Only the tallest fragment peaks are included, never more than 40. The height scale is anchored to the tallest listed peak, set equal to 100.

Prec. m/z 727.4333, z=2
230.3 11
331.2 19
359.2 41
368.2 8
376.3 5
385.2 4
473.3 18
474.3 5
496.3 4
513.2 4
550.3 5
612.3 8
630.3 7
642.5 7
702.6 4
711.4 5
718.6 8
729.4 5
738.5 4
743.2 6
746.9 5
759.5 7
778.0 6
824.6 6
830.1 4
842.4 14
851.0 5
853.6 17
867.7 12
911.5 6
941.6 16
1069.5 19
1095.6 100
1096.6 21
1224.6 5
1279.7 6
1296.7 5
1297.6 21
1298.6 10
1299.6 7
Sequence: [TMT6plex]-EPSSVLVQPLR
Conf.: confident, 99%
Formula: C62[13C]4H113N16[15N]O19 | Intensity explained: 61% | Bonds covered: 8 of 10 | Source protein: La-related protein 4 (LARP4, Q71RC2) | Location: 629-639 | Species: Homo sapiens | Observed mass: 1452.852 Da
Peaks accounted for:
385.2,y3
513.2,y4
911.5,y8
1095.6,y10
359.2,b1
630.3,b4
729.4,b5
842.4,b6
941.6,b7
1069.5,b8
1279.7,b10
368.2,y3-NH3
496.3,y4-NH3
711.4,b5-H2O
331.2,a1
718.6,prec-H2O^2
1096.6,y10 isotope

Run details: The origin of the sample is Homo sapiens. The protease used was trypsin. Instrument: Orbitrap Fusion Lumos (fragmentation by CID). Low-resolution MS/MS; allow 0.5 m/z on fragment masses.